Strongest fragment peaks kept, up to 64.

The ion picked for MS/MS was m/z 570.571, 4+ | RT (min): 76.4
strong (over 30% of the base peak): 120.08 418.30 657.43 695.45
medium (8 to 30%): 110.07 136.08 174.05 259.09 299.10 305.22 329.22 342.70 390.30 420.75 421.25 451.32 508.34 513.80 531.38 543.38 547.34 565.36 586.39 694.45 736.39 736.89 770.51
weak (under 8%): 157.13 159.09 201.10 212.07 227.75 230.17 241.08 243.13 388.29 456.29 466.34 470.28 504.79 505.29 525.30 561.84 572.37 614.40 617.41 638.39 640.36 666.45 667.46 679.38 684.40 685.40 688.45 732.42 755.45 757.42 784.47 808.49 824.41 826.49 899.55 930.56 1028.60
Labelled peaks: 451.32 [y1], 565.36 [y2], 418.30 [b1], 547.34 [b2], 684.40 [b3], 342.70 [b3++], 420.75 [b5++], 470.28 [b6++], 513.80 [b7++], 679.38 [y3-NH3], 504.79 [b7-H2O++], 390.30 [a1], 110.07 [imm(H)], 305.22 [cleaved tag], 505.29 [b7-H2O++ isotope]
Candidate: (+304.21)-LEHVGVSLTDDLMNK(+304.21) [99%]
Modifications: a TMTpro tag on the N-terminus and a TMTpro tag on K15
Elemental formula: C87[13C]14H169N21[15N]4O31S
Calculated monoisotopic mass: 2278.2488 Da
Share of listed intensity explained: 28%
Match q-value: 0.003
Protein: FAST kinase domain-containing protein 5, mitochondrial (FASTKD5, Q7L8L6)
Position in protein: 618-632
Taxon: Homo sapiens
Neutral mass: 2278.255 Da
Order not fixed by the main ion series: V4-G5, L8-M13

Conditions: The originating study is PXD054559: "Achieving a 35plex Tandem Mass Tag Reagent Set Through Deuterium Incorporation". Sample species: Homo sapiens. The sample: material: cells. The peptides result from digestion with trypsin. Tandem mass spectra were obtained by HCD.